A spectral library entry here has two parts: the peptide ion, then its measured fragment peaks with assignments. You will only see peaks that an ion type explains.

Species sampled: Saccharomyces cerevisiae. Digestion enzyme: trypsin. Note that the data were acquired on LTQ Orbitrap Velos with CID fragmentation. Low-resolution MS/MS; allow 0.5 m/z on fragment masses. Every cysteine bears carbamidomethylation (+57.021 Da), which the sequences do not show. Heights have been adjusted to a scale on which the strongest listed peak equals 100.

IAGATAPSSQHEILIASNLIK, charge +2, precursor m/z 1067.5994
467.37[16] b6-H2O / 574.38[11] y5 / 645.45[50] y6 / 646.45[23] y6 iso1
758.67[23] y7 / 825.76[87] y15++ / 861.40[30] y16++ / 867.55[12] b10-NH3
871.74[22] y8 / 884.46[11] b10 / 911.89[24] y17++ / 975.58[18] y19++
984.84[22] y9 / 1011.07[12] y20++ / 1021.65[18] b11 / 1113.75[19] y10
1114.83[15] y10 iso1 / 1150.62[23] b12 / 1250.75[22] y11 / 1263.61[23] b13
1264.72[11] b13 iso1 / 1376.79[32] b14 / 1377.89[22] b14 iso1 / 1465.94[16] y13
1489.89[40] b15 / 1490.81[25] b15 iso1 / 1649.92[100] y15 / 1650.98[67] y15 iso1
1721.10[12] y16
Est. probability: 99%